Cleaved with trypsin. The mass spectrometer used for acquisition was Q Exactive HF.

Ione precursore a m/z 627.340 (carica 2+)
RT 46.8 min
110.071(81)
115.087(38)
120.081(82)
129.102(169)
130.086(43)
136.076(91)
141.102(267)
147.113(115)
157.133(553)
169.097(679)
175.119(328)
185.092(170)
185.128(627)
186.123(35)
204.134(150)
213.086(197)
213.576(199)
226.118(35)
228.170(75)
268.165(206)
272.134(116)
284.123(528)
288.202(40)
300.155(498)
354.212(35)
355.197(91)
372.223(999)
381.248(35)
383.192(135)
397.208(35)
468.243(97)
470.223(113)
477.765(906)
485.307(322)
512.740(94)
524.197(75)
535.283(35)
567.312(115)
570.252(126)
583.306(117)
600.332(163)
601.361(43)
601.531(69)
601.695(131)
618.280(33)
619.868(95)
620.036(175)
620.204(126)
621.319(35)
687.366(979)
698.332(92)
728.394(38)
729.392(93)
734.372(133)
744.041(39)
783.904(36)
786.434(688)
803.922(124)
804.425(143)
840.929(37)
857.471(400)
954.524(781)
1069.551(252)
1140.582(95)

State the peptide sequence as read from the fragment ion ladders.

The precursor at m/z 627.340, charge 2+, has a neutral mass of 1252.665 Da.

Stepping through the y ions from the C-terminus, beginning from water plus a proton (19.018):
y1 147.113: +128.095 = K
y2 204.134: +57.021 = G
y4 372.223: +168.089 = a gap that fits A + P (order open)
y5 485.307: +113.084 = L/I
y6 600.332: +115.025 = D
y7 687.366: +87.034 = S
y8 786.434: +99.068 = V
y9 857.471: +71.037 = A
y10 954.524: +97.053 = P
y11 1069.551: +115.027 = D
y12 1140.582: +71.031 = A
From the final y ion to the whole peptide (MH+): 113.09 = L/I

Take a proton (1.007) as the start and read the b series from the N-terminus:
b2 185.128: +184.121 = a gap that fits A + L/I (order open)
b3 300.155: +115.027 = D
b4 397.208: +97.053 = P
b5 468.243: +71.035 = A
b6 567.312: +99.069 = V

Combined: LADPAVSDL{168.089}GK. These steps give only the mass of each gap. Each L may be isoleucine.

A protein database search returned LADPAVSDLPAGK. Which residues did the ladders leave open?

168.089: PA, 168.090 by calculation
Total: 1252.666 Da calculated, 1252.665 Da from the precursor.

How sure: 0.99
Peak annotations: 372.223 (y4), 687.366 (y7), 477.765 (y10++), 954.524 (y10), 786.434 (y8), 169.097 (internal PA), 185.128 (b2), 157.133 (a2), 284.123 (internal ADP), 300.155 (b3), 857.471 (y9), 485.307 (y5), 141.102 (internal PA-CO), 1069.551 (y11), 268.165 (internal PAV), 213.086 (internal DP), 185.092 (internal DP-CO), 129.102 (y1-H2O), 600.332 (y6), 204.134 (y2), 383.192 (internal DPAV), 583.306 (y6-NH3), 567.312 (b6), 147.113 (y1), 470.223 (internal PAVSD), 468.243 (b5), 1140.582 (y12), 355.197 (y4-NH3), 130.086 (y1-NH3), 186.123 (y2-H2O), 226.118 (internal PAG), 535.283 (y11++), 354.212 (y4-H2O), 397.208 (b4)